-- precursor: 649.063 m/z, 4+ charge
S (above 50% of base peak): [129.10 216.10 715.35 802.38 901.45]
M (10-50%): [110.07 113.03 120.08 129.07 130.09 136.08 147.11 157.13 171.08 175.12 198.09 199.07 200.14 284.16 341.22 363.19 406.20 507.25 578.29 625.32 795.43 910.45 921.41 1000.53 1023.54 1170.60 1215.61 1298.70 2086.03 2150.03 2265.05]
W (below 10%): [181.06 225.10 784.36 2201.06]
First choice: TNIDYRPM(+15.99)ELETNVVSHATGSSR
Probability: 99%
Modified residues: oxidation on M8 | Elemental formula: C107H173N33O40S | Bonds covered: 12 of 22
Annotation: 802.38 = y8+, 216.10 = b2+, 901.45 = y9+, 715.35 = y7+, 578.29 = y6+, 110.07 = Imm-H, 2150.03 = y19+, 507.25 = y5+, 2086.03 = y19-CH4SO+, 136.08 = Imm-Y, 2265.05 = y20+, 1000.53 = y10+, 199.07 = b2-NH3+, 1215.61 = y12+, 175.12 = y1+, 406.20 = y4+, 198.09 = b2-H2O+, 784.36 = y8-H2O+, 2201.06 = y20-CH4SO+, 225.10 = internal SH

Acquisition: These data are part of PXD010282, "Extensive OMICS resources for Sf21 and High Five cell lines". The study's record names Spodoptera frugiperda and Trichoplusia ni. Recorded for this sample: strain: Sf21; material: cells; extract: tryptic peptides, high pH reversed-phase prefractionated; method: MaxQuant Andromeda peak list, HCD FTMS. Digestion: trypsin. Fragment m/z values are singly charged equivalents where a charge could be assigned, and as recorded otherwise.